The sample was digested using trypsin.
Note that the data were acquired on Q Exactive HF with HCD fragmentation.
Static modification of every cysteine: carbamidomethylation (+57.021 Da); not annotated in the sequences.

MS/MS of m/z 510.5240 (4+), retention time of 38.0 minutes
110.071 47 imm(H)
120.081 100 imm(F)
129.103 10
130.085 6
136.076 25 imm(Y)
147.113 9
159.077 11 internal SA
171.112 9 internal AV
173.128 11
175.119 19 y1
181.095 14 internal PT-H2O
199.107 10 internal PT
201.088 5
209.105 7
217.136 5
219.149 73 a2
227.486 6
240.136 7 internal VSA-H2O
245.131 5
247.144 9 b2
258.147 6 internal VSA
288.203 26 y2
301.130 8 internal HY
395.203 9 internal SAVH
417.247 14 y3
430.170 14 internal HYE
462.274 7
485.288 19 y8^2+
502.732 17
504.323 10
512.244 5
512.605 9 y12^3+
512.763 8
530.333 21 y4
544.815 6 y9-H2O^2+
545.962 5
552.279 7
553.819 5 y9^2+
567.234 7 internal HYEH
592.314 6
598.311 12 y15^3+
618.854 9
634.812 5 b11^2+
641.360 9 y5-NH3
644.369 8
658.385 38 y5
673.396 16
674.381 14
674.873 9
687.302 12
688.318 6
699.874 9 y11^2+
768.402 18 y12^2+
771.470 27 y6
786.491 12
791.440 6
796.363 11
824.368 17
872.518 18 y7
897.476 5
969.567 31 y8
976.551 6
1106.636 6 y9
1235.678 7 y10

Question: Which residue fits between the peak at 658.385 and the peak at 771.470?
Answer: Observed 113.085, residue mass 113.084, matched to leucine or isoleucine (L/I).

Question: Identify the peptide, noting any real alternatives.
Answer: FVSAVHYEHPTIQIELR
Confidence: 0.99
Also possible: none found

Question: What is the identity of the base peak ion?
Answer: Ion imm(F) is the peak at m/z 120.081: the immonium ion of phenylalanine.

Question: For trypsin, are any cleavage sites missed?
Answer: There are none.